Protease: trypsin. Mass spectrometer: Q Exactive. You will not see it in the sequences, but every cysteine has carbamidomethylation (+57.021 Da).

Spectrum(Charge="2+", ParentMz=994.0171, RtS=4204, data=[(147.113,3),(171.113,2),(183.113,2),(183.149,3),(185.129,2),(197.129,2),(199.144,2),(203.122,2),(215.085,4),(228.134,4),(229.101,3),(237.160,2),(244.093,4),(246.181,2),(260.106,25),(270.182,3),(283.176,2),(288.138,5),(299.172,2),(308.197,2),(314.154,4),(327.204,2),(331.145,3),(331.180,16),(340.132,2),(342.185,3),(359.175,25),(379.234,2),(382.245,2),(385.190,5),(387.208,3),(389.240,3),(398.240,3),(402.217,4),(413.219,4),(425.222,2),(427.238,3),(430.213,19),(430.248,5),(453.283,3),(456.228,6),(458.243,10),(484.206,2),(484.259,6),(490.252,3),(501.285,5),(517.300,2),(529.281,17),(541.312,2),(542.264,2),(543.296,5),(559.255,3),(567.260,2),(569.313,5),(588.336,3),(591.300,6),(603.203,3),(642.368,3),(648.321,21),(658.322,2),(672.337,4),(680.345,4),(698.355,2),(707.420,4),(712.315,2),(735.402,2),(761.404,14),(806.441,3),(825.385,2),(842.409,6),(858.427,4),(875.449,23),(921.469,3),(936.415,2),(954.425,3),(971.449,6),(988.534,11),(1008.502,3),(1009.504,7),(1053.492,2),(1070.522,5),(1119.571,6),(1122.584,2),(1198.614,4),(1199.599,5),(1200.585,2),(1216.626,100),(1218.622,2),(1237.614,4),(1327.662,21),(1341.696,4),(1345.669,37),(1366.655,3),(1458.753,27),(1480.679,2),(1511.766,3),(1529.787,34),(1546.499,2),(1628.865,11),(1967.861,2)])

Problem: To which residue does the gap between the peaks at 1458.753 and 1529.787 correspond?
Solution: Gap: 71.034 | Match: alanine (A) | Residue mass: 71.037

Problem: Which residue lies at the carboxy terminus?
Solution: Lysine (K).

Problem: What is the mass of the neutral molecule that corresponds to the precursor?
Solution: 1986.020 Da. Working: subtract the proton mass 1.00728 from the m/z, then multiply by 2.

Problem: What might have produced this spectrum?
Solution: {"AGMVVAIEPMINLGTDEVK": "99%"}

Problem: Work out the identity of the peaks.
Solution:
147.113 → y1 +K
246.181 → y2 +V
490.252 → y4 +DE
591.300 → y5 +T
648.321 → y6 +G
761.404 → y7 +L
875.449 → y8 +N
988.534 → y9 +I
1119.571 → y10 +M
1216.626 → y11 +P
1345.669 → y12 +E
1458.753 → y13 +I
1529.787 → y14 +A
1628.865 → y15 +V
260.106 → b3 +AGM
359.175 → b4 +V
458.243 → b5 +V
529.281 → b6 +A
642.368 → b7 +I
858.427 → y8-NH3
1198.614 → y11-H2O
1199.599 → y11-NH3
1327.662 → y12-H2O
1511.766 → y14-H2O
921.469 → y17-NH3^2
331.180 → a4
430.248 → a5
501.285 → a6
171.113 → int VA
185.129 → int AI
199.144 → int VV
228.134 → int IN
229.101 → int PM
270.182 → int VVA
288.138 → int GMV
342.185 → int PMI
387.208 → int GMVV
398.240 → int INLG
456.228 → int PMIN
569.313 → int PMINL
Probable co-eluting peptide: QDFNDEDLSDAFAQLEK [z=2] - b2 244.093, y3 389.240, y4 517.300, y5 588.336, y6 735.402, y7 806.441, y9 1008.502, y13 1480.679